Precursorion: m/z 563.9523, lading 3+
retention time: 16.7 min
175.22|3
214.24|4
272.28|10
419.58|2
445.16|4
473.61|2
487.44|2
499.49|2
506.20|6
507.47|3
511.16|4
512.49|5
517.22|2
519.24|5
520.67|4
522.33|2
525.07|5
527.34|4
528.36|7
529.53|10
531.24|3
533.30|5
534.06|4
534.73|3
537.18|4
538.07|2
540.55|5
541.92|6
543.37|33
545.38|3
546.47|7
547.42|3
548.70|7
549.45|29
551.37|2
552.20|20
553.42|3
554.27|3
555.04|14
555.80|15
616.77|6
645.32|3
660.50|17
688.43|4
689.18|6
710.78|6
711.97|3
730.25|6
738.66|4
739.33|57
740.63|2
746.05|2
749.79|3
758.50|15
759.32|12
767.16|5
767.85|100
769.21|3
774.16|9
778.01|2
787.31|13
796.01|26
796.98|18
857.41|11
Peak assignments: y1 175.22, y4 546.47, y11^2+ 688.43, y12^2+ 739.33, y13^2+ 767.85, y14^2+ 796.01, b3 214.24, b6 517.22, y2-H2O 272.28, y4-H2O 528.36, b14^2+ or y13-H2O^2+ 758.50, y4 isotope 547.42
Peptide call: VGGTSDVEVNE(+57.02)KKDR (very low, 25%); or VGGTSDVE(+57.02)VNEKKDR (very low, 25%); or VGGTSDVEVNEK(+57.02)KDR (very low, 10%); or VGGTSDVEVNEKK(+57.02)DR (very low, 10%)
The peaks do not settle the modification site.

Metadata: This one is from Mus musculus. Digestion: trypsin. The instrument was LTQ Orbitrap Elite, and the fragmentation method was CID. Fragments were measured at unit resolution, so match them within 0.5 m/z.